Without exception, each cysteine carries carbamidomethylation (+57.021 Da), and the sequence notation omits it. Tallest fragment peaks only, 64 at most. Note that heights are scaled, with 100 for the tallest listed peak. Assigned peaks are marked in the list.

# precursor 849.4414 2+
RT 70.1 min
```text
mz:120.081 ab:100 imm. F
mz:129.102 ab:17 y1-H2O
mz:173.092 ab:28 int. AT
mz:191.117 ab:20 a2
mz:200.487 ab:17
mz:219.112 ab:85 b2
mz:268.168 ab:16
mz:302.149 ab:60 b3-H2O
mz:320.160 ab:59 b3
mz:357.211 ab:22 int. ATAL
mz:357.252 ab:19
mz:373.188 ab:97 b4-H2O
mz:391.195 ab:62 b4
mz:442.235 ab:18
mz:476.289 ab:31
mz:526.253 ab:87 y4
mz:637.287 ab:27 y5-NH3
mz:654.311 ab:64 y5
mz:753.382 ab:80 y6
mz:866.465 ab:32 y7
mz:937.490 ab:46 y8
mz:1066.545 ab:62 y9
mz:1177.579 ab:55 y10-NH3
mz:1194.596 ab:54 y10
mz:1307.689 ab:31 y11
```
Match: FATALQEALVQSYEK (firm)
Precursor error: +0.6 ppm | Bonds covered: 10 of 14 | Residues the ladder does not order: F1-A2, S12-K15

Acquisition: The proteins packaged in purified particles of medusavirus, a large DNA virus from hot spring water that infects Acanthamoeba, were identified. A single shotgun proteomics run of the purified virions was acquired. Virions purified by sucrose gradient, lysed in 0.5% SDS at 65°C, TCA precipitated, reduced with DTT, alkylated with iodoacetamide, trypsin digested; nanoLC-MS/MS on EASY-nLC 1200 with Q Exactive Plus, Mascot search. Digestion of the proteins employed trypsin. Measurements were performed with Q Exactive Plus as the instrument.